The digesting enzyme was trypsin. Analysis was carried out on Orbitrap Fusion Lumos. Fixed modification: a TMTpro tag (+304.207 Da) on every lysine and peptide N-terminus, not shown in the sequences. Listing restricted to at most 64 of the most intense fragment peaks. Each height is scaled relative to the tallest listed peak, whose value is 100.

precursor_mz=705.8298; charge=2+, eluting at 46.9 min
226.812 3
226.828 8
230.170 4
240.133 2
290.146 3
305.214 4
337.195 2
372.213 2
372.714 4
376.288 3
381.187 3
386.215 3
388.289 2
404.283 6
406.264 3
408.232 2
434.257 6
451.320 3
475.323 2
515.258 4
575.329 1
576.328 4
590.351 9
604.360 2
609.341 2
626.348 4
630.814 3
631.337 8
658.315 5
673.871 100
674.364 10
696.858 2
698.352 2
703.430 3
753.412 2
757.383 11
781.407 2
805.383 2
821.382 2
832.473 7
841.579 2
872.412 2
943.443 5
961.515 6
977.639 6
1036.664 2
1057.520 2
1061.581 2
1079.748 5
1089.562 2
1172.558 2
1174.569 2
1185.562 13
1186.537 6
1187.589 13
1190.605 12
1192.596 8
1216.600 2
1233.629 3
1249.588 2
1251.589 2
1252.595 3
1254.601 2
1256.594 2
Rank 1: EM(+15.99)YTFEDR 90%
Modifications: oxidation on M2
Explained intensity: 5%
Bonds covered: 2 of 7
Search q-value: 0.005
Observed mass: 1409.645 Da
Residues whose order the peaks leave open: M2-E6, D7-R8
Fragment ions:
434.26,b1
305.21,cleaved tag
290.15,y2
406.26,a1
1057.52,b6-CH4SO
781.41,b4-CH4SO